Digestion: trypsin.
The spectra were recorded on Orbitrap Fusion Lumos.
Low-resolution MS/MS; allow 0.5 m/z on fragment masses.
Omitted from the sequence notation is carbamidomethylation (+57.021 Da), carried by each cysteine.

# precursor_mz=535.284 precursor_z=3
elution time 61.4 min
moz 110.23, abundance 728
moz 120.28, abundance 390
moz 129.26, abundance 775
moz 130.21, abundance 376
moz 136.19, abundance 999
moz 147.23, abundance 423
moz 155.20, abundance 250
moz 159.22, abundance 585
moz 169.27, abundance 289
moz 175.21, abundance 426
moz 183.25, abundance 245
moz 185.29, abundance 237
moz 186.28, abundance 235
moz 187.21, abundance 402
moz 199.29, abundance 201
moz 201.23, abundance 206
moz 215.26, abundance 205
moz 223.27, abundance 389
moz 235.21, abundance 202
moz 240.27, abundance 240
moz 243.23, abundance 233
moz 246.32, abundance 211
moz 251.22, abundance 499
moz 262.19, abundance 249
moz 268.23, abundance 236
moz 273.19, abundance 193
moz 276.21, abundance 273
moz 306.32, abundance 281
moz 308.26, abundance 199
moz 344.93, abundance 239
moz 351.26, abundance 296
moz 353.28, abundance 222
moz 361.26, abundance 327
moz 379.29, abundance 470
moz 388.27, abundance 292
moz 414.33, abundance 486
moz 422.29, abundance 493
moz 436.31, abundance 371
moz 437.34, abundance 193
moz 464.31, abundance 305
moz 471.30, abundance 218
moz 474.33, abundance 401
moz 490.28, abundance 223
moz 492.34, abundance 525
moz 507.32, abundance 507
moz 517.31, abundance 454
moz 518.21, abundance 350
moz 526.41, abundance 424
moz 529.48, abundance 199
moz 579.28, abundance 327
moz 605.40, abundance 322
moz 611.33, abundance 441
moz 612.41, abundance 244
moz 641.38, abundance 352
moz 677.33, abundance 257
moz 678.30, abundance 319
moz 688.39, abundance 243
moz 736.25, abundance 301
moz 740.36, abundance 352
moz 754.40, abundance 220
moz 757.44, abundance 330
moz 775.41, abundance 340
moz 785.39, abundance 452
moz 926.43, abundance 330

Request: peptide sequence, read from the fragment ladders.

A precursor at m/z 535.284 with charge 3+ means a neutral mass of 1602.830 Da.

y series, C-terminal residue first, counted from water plus a proton (19.018):
y1 175.21: +156.19 = R
y2 262.19: +86.98 = S
y3 361.26: +99.07 = V
y4 474.33: +113.07 = L/I
y5 611.33: +137.00 = H
y6 740.36: +129.03 = E
y7 926.43: +186.07 = W
From the final y ion to the full peptide (MH+): 677.41 = an unassigned stretch

b series, read from the N-terminus, beginning at a proton (1.007):
b2 251.22: +250.21 = tentatively H + L/I, or S + Y, order unknown
b ion 579.28: +328.06 = an unassigned stretch
b ion 678.30: +99.02 = V

Combined: [gap 250.21][gap 328.06]VWEHLVSR. These steps give only the mass of each gap. I and L are not distinguished.

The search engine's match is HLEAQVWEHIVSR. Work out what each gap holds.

250.21 = HL (calculated 250.143)
328.06 = EAQ (calculated 328.138)
Calculated mass 1602.827 Da; observed 1602.830 Da.

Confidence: almost certain, 99%
Identified fragments: 175.21: y1, 262.19: y2, 361.26: y3, 474.33: y4, 611.33: y5, 306.32: y5++, 740.36: y6, 926.43: y7, 677.33: y11++, 251.22: b2, 579.28: b5, 678.30: b6, 223.27: a2, 529.48: prec-H2O+++, 110.23: immonium H, 159.22: immonium W